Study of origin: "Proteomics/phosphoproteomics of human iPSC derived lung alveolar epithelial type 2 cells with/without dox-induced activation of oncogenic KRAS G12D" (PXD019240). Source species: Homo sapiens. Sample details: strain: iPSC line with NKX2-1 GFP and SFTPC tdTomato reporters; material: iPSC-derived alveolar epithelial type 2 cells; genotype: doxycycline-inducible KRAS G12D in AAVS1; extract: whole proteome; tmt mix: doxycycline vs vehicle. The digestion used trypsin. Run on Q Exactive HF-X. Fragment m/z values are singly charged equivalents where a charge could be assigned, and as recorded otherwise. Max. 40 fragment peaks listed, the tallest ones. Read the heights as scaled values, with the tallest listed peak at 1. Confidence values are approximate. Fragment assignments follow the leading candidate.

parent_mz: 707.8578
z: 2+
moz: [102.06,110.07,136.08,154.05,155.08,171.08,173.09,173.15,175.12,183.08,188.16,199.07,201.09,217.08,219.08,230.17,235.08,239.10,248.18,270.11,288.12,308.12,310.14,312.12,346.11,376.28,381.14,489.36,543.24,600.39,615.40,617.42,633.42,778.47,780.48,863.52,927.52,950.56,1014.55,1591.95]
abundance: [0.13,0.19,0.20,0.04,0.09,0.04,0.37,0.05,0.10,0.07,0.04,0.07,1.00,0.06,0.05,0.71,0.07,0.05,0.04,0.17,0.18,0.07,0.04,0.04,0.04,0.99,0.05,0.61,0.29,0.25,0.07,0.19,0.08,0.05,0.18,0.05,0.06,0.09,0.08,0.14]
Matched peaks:
* 376.28 = y_1 +K(+229.16)
* 489.36 = y_2 +I
* 617.42 = y_3 +Q
* 780.48 = y_4 +Y
* 927.52 = y_5 +M(+15.99)
* 1014.55 = y_6 +S
* 201.09 = b_2 +AE
* 600.39 = y_3-NH3
* 863.52 = y_5-CH4SO
* 950.56 = y_6-CH4SO
* 183.08 = b_2-H2O
* 173.09 = a_2
* 199.07 = internal ES-H2O
* 217.08 = internal ES
* 235.08 = internal SM(+15.99)
* 270.11 = internal AES-H2O
* 288.12 = internal AES
* 102.06 = imm(E)
* 136.08 = imm(Y)
* 230.17 = cleaved tag
Match: AEAESM(+15.99)YQIK(+229.16) (prob. 99%)
Chemical formula: C58[13C]4H100N13[15N]O21S
Mass error: -0.2 ppm
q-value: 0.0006
Stretches of unproven order: A1-E2, A3-E4